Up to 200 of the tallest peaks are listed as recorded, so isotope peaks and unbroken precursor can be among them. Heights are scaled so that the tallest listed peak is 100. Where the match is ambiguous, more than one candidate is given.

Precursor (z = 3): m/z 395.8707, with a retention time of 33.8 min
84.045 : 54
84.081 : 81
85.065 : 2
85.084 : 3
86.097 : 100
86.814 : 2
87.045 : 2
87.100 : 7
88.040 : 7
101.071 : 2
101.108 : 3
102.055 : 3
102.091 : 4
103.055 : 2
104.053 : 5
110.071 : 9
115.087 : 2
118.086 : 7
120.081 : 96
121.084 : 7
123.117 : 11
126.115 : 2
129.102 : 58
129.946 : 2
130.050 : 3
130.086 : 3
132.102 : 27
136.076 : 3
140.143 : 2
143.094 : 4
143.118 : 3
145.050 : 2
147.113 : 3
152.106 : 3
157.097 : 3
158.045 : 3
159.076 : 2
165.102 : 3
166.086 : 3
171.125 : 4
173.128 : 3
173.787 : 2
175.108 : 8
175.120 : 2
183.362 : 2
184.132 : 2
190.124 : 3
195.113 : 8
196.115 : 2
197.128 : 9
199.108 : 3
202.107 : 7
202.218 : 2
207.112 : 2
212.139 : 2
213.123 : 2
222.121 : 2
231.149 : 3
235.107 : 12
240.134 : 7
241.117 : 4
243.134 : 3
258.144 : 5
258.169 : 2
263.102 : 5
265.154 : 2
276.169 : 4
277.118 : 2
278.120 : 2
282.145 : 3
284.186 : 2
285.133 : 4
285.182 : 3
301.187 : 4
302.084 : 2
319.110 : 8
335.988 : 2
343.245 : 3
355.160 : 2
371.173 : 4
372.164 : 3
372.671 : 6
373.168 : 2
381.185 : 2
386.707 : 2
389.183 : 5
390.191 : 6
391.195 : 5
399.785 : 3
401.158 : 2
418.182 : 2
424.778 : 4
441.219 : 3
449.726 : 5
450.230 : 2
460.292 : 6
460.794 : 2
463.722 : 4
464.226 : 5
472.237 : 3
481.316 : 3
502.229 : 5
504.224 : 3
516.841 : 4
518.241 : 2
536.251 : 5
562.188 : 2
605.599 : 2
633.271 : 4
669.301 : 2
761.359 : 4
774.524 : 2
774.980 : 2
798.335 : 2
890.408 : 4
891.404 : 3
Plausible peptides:
  KEMFKDFQL (99%)
PTMs: none
Calculated mass: 1184.5900 Da
Error: +0.2 ppm
Taxon: Homo sapiens
Peak identities: immonium E-H2O = 84.05; immonium K-NH3 = 84.08; immonium K-NH3 isotope = 85.08; immonium L/I = 86.10; immonium L/I isotope = 87.10; immonium D = 88.04; immonium Q = 101.07; a1 = 101.11; immonium E = 102.06; immonium M = 104.05; immonium F = 120.08; immonium F isotope = 121.08; y1 = 132.10; b2-H2O = 240.13; b2-NH3 = 241.12; y2-NH3 = 243.13; b2 = 258.14; b3-H2O = 371.17; b6-H2O^2+ = 381.19; b3 = 389.18; b6^2+ = 390.19; internal FKD = 391.20; b7^2+ = 463.72; b7^2+ isotope = 464.23; b4-H2O = 518.24; b4 = 536.25; b6-H2O = 761.36

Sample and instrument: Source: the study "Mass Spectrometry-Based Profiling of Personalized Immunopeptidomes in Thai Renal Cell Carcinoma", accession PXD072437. Sample: Homo sapiens. Sample details: material: kidney tumour tissue; clinical group: renal cell carcinoma; extract: HLA class I immunopeptides (W6/32 immunoprecipitation); fraction: 5. Digestion: none; peptides measured without protease treatment. Recorded on Q Exactive HF.